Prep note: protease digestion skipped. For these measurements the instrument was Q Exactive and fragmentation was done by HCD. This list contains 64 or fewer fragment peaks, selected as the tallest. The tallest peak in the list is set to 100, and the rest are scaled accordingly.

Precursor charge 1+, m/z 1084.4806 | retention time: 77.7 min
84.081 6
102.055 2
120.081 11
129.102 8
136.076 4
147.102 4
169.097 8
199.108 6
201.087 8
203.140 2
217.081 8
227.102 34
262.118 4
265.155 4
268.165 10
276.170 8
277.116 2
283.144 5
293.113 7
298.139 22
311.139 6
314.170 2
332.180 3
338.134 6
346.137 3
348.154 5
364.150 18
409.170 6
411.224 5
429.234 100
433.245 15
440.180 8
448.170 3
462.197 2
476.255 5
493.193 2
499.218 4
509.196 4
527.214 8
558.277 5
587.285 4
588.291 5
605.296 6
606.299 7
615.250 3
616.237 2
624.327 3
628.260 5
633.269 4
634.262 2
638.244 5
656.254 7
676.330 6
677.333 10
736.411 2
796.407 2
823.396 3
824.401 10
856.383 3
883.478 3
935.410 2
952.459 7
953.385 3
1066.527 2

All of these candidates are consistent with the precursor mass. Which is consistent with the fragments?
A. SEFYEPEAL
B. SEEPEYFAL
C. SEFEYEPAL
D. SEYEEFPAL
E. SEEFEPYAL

Select A (SEFYEPEAL). Matching the b and y ions to the spectrum gives 9 for A, 3 for B, 7 for C, 4 for D and 4 for E.

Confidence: near certain
Assigned peaks: {"429.234": "y4", "298.139": "internal-PEA", "364.150": "b3", "120.081": "immonium F", "440.180": "internal-EFY", "527.214": "b4", "217.081": "b2", "656.254": "b5", "411.224": "y4-H2O", "558.277": "y5", "628.260": "a5", "638.244": "b5-H2O", "499.218": "a4", "136.076": "immonium Y", "953.385": "b8", "332.180": "y3", "314.170": "y3-H2O", "102.055": "immonium E", "203.140": "y2"}